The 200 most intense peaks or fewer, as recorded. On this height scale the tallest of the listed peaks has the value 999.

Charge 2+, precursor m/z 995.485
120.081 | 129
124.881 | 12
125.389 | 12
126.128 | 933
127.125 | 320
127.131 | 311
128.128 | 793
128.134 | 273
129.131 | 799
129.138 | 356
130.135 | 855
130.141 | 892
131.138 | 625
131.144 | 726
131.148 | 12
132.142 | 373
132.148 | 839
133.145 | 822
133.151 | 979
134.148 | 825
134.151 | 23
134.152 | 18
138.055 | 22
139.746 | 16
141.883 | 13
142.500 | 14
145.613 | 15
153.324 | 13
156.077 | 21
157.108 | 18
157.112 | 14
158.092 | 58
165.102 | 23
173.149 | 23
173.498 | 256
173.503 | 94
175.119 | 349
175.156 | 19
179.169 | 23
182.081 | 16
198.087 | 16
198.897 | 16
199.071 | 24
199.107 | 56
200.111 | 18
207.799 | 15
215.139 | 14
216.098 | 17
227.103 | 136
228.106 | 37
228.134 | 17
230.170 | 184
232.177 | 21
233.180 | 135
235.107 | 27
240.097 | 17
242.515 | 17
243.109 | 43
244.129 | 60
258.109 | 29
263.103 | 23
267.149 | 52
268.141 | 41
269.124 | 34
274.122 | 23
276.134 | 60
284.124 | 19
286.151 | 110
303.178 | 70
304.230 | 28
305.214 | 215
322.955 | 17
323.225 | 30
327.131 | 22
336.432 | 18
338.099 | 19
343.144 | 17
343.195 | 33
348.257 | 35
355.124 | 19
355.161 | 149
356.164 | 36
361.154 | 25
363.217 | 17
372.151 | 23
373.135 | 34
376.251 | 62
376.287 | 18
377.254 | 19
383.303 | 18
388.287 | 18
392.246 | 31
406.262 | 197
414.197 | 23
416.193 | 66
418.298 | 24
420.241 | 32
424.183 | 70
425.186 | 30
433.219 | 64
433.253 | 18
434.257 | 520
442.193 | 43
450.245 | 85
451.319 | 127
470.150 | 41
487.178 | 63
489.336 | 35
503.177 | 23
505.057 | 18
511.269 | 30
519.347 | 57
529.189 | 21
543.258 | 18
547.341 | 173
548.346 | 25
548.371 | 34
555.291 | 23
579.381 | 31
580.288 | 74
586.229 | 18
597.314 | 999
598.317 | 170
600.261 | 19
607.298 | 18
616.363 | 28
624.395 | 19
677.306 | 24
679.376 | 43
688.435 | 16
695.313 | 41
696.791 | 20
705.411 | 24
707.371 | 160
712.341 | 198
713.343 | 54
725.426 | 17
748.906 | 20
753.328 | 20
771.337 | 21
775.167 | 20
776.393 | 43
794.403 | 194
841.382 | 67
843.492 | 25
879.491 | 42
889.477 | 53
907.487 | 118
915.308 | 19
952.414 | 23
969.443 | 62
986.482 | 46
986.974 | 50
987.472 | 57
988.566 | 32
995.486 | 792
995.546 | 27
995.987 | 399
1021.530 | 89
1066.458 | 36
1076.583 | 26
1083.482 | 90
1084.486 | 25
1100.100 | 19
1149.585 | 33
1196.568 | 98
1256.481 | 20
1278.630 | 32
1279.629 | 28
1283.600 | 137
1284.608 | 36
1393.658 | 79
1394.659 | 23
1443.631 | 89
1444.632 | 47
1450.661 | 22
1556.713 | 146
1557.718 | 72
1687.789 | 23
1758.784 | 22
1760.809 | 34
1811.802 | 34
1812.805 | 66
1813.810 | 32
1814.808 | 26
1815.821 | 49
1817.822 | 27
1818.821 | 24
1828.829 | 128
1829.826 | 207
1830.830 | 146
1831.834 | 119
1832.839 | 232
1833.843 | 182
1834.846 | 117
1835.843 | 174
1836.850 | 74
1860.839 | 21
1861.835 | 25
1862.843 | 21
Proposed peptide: [TMTpro]-ELC[Carbamidomethyl]SLNQEDFFQR
Confidence: 99%
Mods: a TMTpro tag on the N-terminus and carbamidomethylation on C3
Theoretical neutral mass: 1988.9587 Da
Explained intensity: 78%
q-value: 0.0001
Protein match: GA binding protein transcription factor subunit alpha (Gabpa, D4ACQ9)
Organism: Rattus norvegicus
Neutral mass: 1988.955 Da
Matched peaks: 597.314 y4 | 133.151 tag reporter | 126.128 tag reporter | 130.141 tag reporter | 130.135 tag reporter | 132.148 tag reporter | 134.148 tag reporter | 133.145 tag reporter | 129.131 tag reporter | 128.128 tag reporter | 995.486 p(2+) | 131.144 tag reporter | 131.138 tag reporter | 434.257 b1 | 995.987 p(2+)+i | 132.142 tag reporter | 129.138 tag reporter | 175.119 y1 | 127.125 tag reporter | 127.131 tag reporter | 128.134 tag reporter | 305.214 whole tag | 712.341 y5 | 406.262 a1 | 794.403 b4 | 547.341 b2 | 598.317 y4+i | 707.371 b3 | 1556.713 y12 | 1283.600 y10 | 120.081 imm F | 907.487 b5 | 286.151 y2-17 | 1196.568 y9 | 1083.482 y8 | 1443.631 y11 | 1021.530 b6 | 450.245 y3 | 1393.658 b9 | 580.288 y4-17 | 1557.718 y12+i | 303.178 y2 | 841.382 y6 | 433.219 y3-17 | 487.178 internal NQED | 969.443 y7 | 276.134 internal FQ | 158.092 y1-17 | 519.347 a2 | 713.343 y5+i | 889.477 b5-18 | 1444.632 y11+i | 986.482 p-18(2+) | 679.376 a3 | 243.109 internal NQ | 776.393 b4-18 | 879.491 a5 | 695.313 y5-17 | 1066.458 y8-17 | 1284.608 y10+i | 373.135 internal QED | 1149.585 b7 | 1278.630 b8 | 258.109 internal QE | 1279.629 b8+i | 235.107 internal DF-28 | 361.154 internal LC[Carbamidomethyl]S | 1084.486 y8+i | 548.346 b2+i | 952.414 y7-17 | 263.103 internal DF | 134.151 tag reporter | 1394.659 b9+i | 372.151 internal NQE | 274.122 internal LC[Carbamidomethyl] | 1687.789 b11 | 355.124 internal QED-18 | 134.152 tag reporter | 157.108 y1-18 | 240.097 internal QE-18 | 228.134 internal LN | 343.144 internal LC[Carbamidomethyl]S-18 | 131.148 tag reporter

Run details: This one is from Rattus norvegicus. Sample details: material: whole brain. The digesting enzyme was trypsin. Fragment spectra were generated by HCD and measured on Orbitrap Fusion.